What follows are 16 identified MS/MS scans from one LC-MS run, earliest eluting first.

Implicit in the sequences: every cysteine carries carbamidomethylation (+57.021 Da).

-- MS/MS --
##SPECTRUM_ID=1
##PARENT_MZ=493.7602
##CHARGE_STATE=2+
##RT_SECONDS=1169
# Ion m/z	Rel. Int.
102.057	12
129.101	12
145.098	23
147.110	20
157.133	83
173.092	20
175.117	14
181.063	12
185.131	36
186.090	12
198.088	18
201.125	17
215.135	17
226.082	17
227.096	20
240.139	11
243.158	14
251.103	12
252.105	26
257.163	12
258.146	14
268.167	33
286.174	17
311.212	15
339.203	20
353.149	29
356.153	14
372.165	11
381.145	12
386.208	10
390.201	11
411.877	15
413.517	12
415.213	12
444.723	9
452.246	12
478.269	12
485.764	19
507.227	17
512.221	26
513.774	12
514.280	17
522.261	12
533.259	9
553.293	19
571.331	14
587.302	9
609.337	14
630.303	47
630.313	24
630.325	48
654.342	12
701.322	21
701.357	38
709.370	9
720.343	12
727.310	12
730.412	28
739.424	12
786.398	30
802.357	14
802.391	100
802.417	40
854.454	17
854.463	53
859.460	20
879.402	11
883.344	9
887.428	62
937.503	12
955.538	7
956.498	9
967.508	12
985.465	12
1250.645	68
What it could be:
* ALTAPEEQK (high, 98%)
Peaks accounted for: imm E 102.06, y1 147.11, a2 157.13, b2 185.13, y2-H2O 257.16, y2-NH3 258.15, b3-H2O 268.17, b3 286.17, b4-H2O 339.20, y3-H2O 386.21, y4 533.26, y5 630.31, y6 701.36, y7 802.39

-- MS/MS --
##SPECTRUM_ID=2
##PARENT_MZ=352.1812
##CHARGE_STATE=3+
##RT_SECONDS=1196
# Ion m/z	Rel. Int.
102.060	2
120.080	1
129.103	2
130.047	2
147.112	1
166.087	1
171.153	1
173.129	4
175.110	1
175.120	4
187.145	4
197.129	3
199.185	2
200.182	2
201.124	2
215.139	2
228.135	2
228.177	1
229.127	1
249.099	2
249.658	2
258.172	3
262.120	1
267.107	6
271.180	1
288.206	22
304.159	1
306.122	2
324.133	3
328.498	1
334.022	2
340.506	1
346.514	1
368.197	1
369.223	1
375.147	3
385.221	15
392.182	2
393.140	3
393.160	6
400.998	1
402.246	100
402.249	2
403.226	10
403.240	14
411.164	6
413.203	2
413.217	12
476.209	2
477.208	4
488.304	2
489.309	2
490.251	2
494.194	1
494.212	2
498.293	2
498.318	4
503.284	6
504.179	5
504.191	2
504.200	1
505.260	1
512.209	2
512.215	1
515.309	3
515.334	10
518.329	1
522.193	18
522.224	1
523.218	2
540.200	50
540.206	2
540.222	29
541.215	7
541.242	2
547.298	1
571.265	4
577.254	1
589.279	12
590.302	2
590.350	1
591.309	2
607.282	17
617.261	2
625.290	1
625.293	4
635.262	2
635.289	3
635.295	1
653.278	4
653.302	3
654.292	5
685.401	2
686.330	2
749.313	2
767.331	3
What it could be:
* HGESELNIR (high, 99%)
Peaks accounted for: y1 175.12, y4-NH3++ 249.66, y4++ 258.17, y2-NH3 271.18, y2 288.21, b3-H2O 306.12, b3 324.13, y3-NH3 385.22, y3 402.25, b4 411.16, a5 512.21, y4 515.33, b5-H2O 522.19, b5 540.21, a6 625.29, b6-H2O 635.29, b6 653.28, b7-H2O 749.31, b7 767.33

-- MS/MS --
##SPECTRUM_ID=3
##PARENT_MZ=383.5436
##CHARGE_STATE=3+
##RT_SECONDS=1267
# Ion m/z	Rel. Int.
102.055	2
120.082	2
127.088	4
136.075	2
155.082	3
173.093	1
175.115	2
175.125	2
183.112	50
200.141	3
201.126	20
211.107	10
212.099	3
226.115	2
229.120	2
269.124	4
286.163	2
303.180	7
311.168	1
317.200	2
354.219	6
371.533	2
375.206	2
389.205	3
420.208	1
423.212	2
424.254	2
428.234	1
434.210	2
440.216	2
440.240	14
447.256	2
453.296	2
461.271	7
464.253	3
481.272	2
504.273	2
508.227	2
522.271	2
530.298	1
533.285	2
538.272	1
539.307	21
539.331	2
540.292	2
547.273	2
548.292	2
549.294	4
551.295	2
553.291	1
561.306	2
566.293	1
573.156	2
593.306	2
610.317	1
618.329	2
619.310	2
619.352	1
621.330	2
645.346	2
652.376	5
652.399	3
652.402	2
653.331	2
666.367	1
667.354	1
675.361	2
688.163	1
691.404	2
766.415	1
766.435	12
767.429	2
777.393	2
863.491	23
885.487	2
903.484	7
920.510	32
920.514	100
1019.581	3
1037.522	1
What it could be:
* EVGPNIVHQR (high, 99%)
Peaks accounted for: a1 102.06, a2 201.13, b2-H2O 211.11, b2 229.12, internal-GPN 269.12, y2 303.18, y6-NH3++ 375.21, y3-NH3 423.21, y3 440.24, y4 539.31, b6-NH3 593.31, b6 610.32, y5 652.40, y6 766.44, y7 863.49, y8-NH3 903.48, y8 920.51, y9 1019.58

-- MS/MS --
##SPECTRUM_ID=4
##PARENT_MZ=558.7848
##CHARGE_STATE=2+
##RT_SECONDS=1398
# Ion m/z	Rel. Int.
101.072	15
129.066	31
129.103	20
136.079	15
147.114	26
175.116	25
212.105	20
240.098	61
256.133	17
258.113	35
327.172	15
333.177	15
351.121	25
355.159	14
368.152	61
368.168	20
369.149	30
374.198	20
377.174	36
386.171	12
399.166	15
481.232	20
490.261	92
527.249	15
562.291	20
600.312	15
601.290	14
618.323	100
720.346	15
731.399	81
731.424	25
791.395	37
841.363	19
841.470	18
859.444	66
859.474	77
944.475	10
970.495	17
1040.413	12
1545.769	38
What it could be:
* EQQLQISDR (high, 99%)
Peaks accounted for: imm Q 101.07, y1 175.12, b2-H2O 240.10, b2 258.11, b3-H2O 368.15, y3 377.17, b3 386.17, b4-H2O 481.23, y4 490.26, y5-H2O 600.31, y5-NH3 601.29, y5 618.32, y6 731.40, y7 859.47, y8-NH3 970.50

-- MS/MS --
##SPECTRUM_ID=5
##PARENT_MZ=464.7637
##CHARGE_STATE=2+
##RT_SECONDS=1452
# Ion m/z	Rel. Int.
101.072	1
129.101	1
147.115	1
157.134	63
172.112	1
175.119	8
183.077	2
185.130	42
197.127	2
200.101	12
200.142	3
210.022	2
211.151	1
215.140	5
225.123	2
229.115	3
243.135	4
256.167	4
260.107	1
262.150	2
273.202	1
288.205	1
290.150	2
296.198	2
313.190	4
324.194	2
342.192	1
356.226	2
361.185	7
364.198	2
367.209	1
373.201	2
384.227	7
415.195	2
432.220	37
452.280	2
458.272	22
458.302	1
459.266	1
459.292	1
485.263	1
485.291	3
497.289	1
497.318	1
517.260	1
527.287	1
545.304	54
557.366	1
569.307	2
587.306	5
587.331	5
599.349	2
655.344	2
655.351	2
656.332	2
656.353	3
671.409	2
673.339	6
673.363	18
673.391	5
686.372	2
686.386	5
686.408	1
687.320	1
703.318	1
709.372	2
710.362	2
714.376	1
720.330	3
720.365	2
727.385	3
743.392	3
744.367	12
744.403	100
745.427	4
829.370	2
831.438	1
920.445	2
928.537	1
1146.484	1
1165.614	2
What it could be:
* AIAQLAADR (high, 99%)
Peaks accounted for: imm Q 101.07, a2 157.13, y1 175.12, b2 185.13, b3 256.17, y2 290.15, internal-IAQ 313.19, y3 361.19, b4 384.23, y4-NH3 415.20, y4 432.22, y5-H2O 527.29, y5 545.30, y6-H2O 655.35, y6-NH3 656.33, y6 673.36, y7-NH3 727.39, y7 744.40

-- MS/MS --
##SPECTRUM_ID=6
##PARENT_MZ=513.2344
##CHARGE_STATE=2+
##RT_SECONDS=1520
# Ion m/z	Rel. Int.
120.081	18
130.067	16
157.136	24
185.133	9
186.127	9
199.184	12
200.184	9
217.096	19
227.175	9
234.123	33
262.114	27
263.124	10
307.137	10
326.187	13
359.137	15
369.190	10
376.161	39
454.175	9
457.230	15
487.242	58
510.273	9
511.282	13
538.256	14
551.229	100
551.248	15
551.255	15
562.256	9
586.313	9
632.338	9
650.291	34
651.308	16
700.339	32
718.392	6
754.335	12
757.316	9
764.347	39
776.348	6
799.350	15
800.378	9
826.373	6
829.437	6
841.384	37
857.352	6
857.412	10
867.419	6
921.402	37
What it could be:
* NFNVPM[Oxidation]CK (fairly high, 90%)
Peaks accounted for: imm F 120.08, a2 234.12, b2 262.11, y2 307.14, b3-NH3 359.14, b3 376.16, y3 454.18, y4 551.23, y5 650.29, y6-CH4SO 700.34, y6 764.35

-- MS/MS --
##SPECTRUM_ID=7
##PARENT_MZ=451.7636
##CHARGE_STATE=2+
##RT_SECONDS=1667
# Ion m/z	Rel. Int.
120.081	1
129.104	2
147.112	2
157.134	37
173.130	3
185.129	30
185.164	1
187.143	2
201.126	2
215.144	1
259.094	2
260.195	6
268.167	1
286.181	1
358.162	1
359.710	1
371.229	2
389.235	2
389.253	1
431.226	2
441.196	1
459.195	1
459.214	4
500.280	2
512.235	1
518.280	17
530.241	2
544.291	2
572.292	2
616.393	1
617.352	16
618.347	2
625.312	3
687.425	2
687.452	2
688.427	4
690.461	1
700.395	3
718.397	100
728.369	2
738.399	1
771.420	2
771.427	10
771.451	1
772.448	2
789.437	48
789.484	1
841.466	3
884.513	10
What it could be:
* LATVEELK (high, 99%)
Peaks accounted for: y1 147.11, a2 157.13, b2 185.13, internal-EE 259.09, y2 260.20, b3-H2O 268.17, b3 286.18, internal-VEE 358.16, y6++ 359.71, y3-H2O 371.23, y3 389.24, y4-H2O 500.28, y4 518.28, y5 617.35, b6-H2O 625.31, y6-H2O 700.40, y6 718.40, b7-H2O 738.40, y7-H2O 771.43, y7 789.44

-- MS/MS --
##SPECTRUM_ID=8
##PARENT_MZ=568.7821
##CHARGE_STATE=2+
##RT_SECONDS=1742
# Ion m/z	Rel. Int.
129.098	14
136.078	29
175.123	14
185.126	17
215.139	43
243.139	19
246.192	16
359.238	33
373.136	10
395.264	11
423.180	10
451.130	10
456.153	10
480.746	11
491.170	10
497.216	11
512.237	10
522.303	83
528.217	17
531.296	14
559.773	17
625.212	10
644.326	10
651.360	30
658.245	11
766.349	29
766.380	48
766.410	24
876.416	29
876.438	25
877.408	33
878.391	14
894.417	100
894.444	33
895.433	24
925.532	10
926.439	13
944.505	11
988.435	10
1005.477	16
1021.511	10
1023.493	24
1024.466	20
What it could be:
* LEQDEYALR (high, 99%)
Peaks accounted for: imm Y 136.08, y1 175.12, a2 215.14, b2 243.14, y3 359.24, internal-EQD 373.14, y8++ 512.24, y4 522.30, precursor-H2O++ 559.77, y5 651.36, y6 766.38, y7-H2O 876.42, y7-NH3 877.41, y7 894.44, y8-H2O 1005.48, y8 1023.49

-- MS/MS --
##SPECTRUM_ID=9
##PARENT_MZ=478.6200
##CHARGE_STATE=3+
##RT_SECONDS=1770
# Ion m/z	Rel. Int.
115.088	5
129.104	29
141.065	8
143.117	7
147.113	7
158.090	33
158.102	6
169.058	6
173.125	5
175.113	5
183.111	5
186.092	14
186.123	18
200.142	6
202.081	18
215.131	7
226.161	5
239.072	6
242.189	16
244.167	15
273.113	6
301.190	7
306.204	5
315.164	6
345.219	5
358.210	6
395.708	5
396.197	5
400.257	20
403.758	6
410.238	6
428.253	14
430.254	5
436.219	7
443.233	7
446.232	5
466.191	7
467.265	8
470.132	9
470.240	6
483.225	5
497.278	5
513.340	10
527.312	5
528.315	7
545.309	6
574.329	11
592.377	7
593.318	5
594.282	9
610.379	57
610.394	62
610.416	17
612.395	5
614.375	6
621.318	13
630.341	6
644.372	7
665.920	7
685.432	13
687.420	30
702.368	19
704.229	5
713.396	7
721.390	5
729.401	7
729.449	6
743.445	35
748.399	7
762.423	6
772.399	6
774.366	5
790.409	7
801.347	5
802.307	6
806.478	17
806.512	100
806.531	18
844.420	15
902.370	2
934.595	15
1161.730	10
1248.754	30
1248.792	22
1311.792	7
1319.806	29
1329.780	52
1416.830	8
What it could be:
* NASNLKPVPLVGPK (high, 99%)
Peaks accounted for: y1 147.11, a2 158.09, b2-NH3 169.06, y2 244.17, y3 301.19, internal-SNL 315.16, y4 400.26, y8++ 403.76, b5-NH3 483.23, y5 513.34, y6 610.39, b13++ 644.37, y8 806.51, y9 934.60, y11 1161.73, y12 1248.75, y13 1319.81

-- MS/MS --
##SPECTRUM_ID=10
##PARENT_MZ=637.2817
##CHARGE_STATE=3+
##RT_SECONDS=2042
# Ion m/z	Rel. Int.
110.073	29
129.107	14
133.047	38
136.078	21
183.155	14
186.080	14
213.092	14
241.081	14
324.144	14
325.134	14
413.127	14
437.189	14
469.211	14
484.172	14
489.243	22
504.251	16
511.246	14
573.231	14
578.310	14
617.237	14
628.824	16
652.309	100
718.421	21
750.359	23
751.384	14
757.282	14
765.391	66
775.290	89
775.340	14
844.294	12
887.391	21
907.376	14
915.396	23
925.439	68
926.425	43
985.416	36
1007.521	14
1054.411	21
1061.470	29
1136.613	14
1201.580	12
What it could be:
* YQHCDAPICLYEQGR (fairly high, 90%)
Peaks accounted for: imm H 110.07, imm Y 136.08, internal-HCD 413.13, internal-CLY 437.19, y4 489.24, y8-NH3++ 511.25, b9++ 573.23, y5 652.31, b6-H2O 757.28, y6 765.39, b6 775.29, b8 985.42

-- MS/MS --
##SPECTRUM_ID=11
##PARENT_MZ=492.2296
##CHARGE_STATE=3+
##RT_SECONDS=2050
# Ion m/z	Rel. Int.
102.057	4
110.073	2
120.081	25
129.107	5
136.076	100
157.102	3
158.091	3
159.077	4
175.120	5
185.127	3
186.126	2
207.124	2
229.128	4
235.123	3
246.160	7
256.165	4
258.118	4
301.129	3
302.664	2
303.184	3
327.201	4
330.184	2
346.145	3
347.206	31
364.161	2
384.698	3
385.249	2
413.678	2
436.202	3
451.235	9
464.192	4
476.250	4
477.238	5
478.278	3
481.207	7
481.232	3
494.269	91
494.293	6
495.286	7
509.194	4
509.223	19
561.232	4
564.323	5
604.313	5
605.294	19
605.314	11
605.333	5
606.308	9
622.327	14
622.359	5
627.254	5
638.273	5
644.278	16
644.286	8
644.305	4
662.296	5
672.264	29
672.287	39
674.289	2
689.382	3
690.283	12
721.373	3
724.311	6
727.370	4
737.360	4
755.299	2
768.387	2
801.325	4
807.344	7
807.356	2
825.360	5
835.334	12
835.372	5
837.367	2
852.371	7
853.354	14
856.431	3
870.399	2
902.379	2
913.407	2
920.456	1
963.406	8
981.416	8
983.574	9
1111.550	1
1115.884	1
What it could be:
* EPHYYYQFTAR (high, 99%)
Peaks accounted for: a1 102.06, imm H 110.07, imm F 120.08, imm Y 136.08, y1-NH3 158.09, y1 175.12, y2-NH3 229.13, y2 246.16, internal-HY 301.13, y5-H2O++ 302.66, b3-H2O 346.15, y3 347.21, b3 364.16, internal-HYY 464.19, y4-NH3 477.24, y4 494.27, b4-H2O 509.22, y5-H2O 604.31, y5-NH3 605.31, y5 622.33, internal-HYYY 627.25, a5 662.30, b5-H2O 672.29, b5 690.28, internal-PHYYY 724.31, a6 825.36, b6-H2O 835.33, internal-PHYYYQ 852.37, b6 853.35, b7-H2O 963.41, b7 981.42

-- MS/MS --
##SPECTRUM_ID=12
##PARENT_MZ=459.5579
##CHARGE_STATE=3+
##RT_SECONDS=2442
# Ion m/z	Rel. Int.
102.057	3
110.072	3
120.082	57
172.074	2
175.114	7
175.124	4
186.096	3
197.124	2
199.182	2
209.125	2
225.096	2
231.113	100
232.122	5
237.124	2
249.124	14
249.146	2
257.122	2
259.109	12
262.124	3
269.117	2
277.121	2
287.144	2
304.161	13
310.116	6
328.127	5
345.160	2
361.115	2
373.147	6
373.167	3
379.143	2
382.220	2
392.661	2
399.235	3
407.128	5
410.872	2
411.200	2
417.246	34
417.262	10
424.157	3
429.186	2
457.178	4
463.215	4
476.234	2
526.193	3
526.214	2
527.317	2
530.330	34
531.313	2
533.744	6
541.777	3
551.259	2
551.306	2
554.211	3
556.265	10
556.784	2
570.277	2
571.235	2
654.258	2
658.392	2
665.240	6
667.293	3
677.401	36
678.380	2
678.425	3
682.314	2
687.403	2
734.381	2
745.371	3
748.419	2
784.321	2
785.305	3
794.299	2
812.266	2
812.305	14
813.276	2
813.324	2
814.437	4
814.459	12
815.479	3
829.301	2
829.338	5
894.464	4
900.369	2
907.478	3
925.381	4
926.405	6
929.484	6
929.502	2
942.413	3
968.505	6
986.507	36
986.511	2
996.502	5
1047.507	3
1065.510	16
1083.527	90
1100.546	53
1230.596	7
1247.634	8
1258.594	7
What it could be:
* EFNGDHFLLER (high, 99%)
Peaks accounted for: imm H 110.07, imm F 120.08, internal-NG 172.07, y3++ 209.13, a2 249.12, b2-H2O 259.11, b2 277.12, y2 304.16, internal-GDH 310.12, b3-H2O 373.15, y3-H2O 399.24, y3 417.25, internal-NGDH 424.16, y4 530.33, y9-H2O++ 541.78, y5 677.40, y6 814.46, b7-H2O 829.34, y7 929.48, b8-H2O 942.41, y8-H2O 968.51, y8 986.51, y9-NH3 1083.53, y9 1100.55, y10-NH3 1230.60, y10 1247.63

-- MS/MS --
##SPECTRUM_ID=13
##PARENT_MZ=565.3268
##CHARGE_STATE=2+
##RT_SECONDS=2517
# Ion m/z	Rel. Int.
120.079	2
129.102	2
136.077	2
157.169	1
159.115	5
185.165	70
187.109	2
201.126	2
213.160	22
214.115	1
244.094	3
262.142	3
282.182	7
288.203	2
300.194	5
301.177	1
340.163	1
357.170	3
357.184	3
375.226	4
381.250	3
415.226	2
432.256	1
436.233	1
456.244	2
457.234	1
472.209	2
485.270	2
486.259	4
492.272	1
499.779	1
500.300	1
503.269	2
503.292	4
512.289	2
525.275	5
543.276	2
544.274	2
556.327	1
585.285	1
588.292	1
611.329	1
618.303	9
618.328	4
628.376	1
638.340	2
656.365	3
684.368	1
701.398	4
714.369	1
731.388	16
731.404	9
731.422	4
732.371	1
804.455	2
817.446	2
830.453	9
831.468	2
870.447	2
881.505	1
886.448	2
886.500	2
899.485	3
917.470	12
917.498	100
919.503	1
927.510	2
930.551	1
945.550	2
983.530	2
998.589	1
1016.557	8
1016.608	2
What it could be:
* LVSVIDQIDK (high, 99%)
Peaks accounted for: y1-H2O 129.10, internal-VS-CO 159.12, a2 185.17, internal-VS 187.11, b2 213.16, internal-DQ 244.09, y2 262.14, b3-H2O 282.18, b3 300.19, y3 375.23, b4-H2O 381.25, internal-VIDQ 456.24, y4-H2O 485.27, y4-NH3 486.26, y9-H2O++ 499.78, y4 503.29, precursor-H2O++ 556.33, y5 618.30, y6-NH3 714.37, y6 731.39, y7 830.45, y8-H2O 899.49, y8 917.50, b9 983.53, y9 1016.56

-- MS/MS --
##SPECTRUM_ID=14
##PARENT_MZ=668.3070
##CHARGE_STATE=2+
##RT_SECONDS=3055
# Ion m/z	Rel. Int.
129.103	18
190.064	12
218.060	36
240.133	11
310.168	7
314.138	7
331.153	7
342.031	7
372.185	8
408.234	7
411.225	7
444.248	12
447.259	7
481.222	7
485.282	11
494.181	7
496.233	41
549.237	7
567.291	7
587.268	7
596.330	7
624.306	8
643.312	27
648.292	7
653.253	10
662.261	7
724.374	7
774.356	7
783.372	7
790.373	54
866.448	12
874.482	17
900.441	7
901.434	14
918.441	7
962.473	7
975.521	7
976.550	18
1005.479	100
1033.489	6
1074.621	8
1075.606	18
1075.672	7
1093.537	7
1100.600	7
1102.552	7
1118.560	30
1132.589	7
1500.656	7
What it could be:
* GCLSQFFGEYK (high, 99%)
Peaks accounted for: y1-H2O 129.10, a2 190.06, b2 218.06, y4 496.23, y5 643.31, y6 790.37, y7-H2O 900.44, y7 918.44, y8 1005.48, y9 1118.56

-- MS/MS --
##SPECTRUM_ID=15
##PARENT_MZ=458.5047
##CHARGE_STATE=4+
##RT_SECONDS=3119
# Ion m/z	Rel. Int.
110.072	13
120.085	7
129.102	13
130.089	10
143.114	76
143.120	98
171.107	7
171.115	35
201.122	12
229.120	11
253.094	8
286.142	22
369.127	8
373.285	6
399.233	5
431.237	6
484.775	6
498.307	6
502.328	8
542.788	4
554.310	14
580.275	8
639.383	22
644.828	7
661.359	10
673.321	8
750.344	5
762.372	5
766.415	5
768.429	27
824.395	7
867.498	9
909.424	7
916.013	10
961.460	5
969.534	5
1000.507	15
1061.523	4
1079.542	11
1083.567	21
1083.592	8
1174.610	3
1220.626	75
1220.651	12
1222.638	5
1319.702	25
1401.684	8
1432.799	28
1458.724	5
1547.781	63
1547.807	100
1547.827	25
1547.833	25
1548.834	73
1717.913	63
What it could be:
* IGIDLVHDTVEHELIK (high, 99%)
Peaks accounted for: imm H 110.07, y1-H2O 129.10, y1-NH3 130.09, a2 143.12, b2 171.12, internal-TV 201.12, internal-ID 229.12, internal-HD 253.09, internal-GID 286.14, y3 373.29, b4 399.23, y8++ 484.78, y4 502.33, y14+++ 554.31, y5 639.38, y6 768.43, y7 867.50, precursor++ 916.01, y9 1083.57, b11-H2O 1174.61, y10 1220.63, y11 1319.70, y12 1432.80, b13 1458.72, y13 1547.81, y15 1717.91

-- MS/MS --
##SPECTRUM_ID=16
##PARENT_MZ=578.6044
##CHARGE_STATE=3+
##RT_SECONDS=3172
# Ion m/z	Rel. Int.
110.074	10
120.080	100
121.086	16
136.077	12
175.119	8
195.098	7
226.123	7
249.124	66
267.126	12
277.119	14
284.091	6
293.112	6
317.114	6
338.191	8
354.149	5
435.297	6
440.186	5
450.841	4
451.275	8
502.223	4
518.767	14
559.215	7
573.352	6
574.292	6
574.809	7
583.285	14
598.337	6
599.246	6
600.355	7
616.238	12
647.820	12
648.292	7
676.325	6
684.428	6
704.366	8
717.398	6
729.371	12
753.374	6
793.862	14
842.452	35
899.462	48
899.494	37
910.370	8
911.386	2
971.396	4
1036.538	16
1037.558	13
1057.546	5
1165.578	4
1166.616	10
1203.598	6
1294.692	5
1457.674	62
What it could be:
* FEYEEHGPFFLYR (high, 99%)
Peaks accounted for: imm F 120.08, imm Y 136.08, y1 175.12, a2 249.12, b2 277.12, internal-EY 293.11, b3 440.19, y3 451.28, y8++ 518.77, internal-YEEH 559.22, y9-H2O++ 574.29, y9++ 583.29, y4 598.34, y10++ 647.82, y12++ 793.86, y6 842.45, y7 899.46, b8-H2O 971.40, y8 1036.54, y9 1165.58, y11 1457.67

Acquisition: The study's record names Pan troglodytes and Pongo pygmaeus. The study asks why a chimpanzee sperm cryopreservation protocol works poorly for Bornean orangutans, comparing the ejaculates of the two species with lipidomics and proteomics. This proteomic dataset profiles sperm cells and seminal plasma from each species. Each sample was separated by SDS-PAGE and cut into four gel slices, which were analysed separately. Sample details: material: sperm cells. Enzyme: trypsin. Acquired on Orbitrap Fusion.